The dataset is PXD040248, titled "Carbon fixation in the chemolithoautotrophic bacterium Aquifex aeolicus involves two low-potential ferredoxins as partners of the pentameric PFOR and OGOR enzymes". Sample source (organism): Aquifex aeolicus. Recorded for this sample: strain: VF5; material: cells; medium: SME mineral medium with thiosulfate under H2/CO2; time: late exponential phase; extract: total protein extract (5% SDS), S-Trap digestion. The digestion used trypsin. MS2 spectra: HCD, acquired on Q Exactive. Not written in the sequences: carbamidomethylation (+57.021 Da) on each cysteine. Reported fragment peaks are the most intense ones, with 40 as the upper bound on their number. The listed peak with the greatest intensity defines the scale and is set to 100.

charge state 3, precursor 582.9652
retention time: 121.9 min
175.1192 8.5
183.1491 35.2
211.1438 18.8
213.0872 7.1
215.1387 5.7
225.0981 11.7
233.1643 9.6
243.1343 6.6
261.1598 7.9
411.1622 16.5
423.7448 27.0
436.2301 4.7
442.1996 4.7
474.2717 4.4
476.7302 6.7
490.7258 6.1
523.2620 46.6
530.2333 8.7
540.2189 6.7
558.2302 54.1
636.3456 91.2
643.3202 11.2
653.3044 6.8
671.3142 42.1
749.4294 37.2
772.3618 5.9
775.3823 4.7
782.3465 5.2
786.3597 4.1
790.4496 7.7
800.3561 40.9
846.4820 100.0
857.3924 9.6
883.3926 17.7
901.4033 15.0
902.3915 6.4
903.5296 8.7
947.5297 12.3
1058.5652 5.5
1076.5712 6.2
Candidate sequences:
1. HSGEFIETPIISNFR 0.99
PTMs: none
Chemical formula: C79H119N21O24
Theoretical neutral mass: 1745.8737 Da
Mass error: +0.0 ppm
Bonds covered: 11 of 14
Protein match: DNA-directed RNA polymerase subunit beta' (rpoC, O67763)
Interpreted peaks:
| m/z | ion |
|---|---|
| 175.1192 | y1 |
| 183.1491 | internal-PI-28 |
| 211.1438 | internal-PI |
| 215.1387 | internal-IE-28 |
| 225.0981 | b2 |
| 233.1643 | internal-FI-28 |
| 243.1343 | internal-IE |
| 261.1598 | internal-FI |
| 411.1622 | b4 |
| 423.7448 | y7^2 |
| 436.2301 | y3 |
| 442.1996 | b8-18^2 |
| 474.2717 | y8^2 |
| 490.7258 | b9-18^2 |
| 523.2620 | y4 |
| 530.2333 | a5 |
| 540.2189 | b5-18 |
| 558.2302 | b5 |
| 636.3456 | y5 |
| 643.3202 | a6 |
| 653.3044 | b6-18 |
| 671.3142 | b6 |
| 749.4294 | y6 |
| 772.3618 | a7 |
| 782.3465 | b7-18 |
| 800.3561 | b7 |
| 846.4820 | y7 |
| 883.3926 | b8-18 |
| 901.4033 | b8 |
| 947.5297 | y8 |
| 1058.5652 | y9-18 |
| 1076.5712 | y9 |